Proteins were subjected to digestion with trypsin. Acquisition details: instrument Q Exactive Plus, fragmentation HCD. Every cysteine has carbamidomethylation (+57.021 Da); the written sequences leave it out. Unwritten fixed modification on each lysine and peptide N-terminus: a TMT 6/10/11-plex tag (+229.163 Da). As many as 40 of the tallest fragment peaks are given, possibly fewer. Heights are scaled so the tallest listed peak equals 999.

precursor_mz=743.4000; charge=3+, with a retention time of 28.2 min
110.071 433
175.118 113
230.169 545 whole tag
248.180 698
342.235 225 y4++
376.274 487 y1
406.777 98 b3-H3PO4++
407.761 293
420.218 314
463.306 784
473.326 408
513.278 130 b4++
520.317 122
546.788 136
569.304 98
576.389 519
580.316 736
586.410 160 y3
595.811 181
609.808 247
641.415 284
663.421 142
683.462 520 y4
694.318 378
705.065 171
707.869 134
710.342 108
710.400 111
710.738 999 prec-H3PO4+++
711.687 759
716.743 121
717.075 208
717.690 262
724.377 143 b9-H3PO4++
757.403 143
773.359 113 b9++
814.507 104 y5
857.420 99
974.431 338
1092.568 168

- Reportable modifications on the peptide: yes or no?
  Yes, phosphorylation on S3.

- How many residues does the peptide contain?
  Length: 13 residues.

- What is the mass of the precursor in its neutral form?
  The neutral mass is 2227.178 Da, from (m/z − 1.00728) × 3.

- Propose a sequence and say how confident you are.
  * RKS(+79.97)DASCAMPPLK	98%

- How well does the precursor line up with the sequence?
  The calculated m/z comes out at 743.4015, for an error of -2.0 ppm.

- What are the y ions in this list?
  y1, y3, y4 and y5.